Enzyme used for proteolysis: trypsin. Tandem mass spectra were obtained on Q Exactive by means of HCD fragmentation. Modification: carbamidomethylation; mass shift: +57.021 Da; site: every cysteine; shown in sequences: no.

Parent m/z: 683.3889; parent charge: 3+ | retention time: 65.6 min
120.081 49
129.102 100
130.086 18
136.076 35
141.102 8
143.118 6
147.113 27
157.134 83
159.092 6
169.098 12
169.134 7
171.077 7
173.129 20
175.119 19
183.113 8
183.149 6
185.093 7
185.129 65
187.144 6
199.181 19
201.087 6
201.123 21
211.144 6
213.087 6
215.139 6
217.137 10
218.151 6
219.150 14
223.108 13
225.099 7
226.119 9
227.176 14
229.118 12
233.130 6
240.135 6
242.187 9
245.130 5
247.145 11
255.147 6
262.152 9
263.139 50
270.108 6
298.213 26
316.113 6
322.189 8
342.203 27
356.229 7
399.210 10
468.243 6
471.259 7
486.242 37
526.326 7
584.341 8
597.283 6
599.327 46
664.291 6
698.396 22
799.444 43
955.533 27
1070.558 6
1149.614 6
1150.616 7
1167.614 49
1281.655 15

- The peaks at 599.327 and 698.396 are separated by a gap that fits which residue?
  The difference is 99.069, which corresponds to valine (V), residue mass 99.068.

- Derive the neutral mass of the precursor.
  That works out to 2047.145 Da: (m/z − 1.00728) × 3.

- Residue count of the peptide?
  The peptide has 19 residues.

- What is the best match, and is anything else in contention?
  AILLDIKNPDGVTVISHSR
P(correct): 99%

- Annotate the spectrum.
  157.13 = a(2) | 173.13 = internal VT-28 | 175.12 = y(1) | 183.11 = internal VT-18 | 185.09 = internal PD-28 | 185.13 = b(2) | 199.18 = internal IL-28 | 201.12 = internal VT | 213.09 = internal PD | 225.10 = internal SH | 227.18 = internal IL | 229.12 = internal LD | 242.19 = internal IK | 262.15 = y(2) | 270.11 = internal PDG | 298.21 = b(3) | 342.20 = internal LLD | 356.23 = internal IKN | 399.21 = y(3) | 471.26 = internal DIKN | 486.24 = y(4) | 526.33 = b(5) | 599.33 = y(5) | 698.40 = y(6) | 799.44 = y(7) | 955.53 = y(9) | 1070.56 = y(10) | 1167.61 = y(11) | 1281.66 = y(12)

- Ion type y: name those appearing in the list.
  y1, y2, y3, y4, y5, y6, y7, y9, y10, y11 and y12.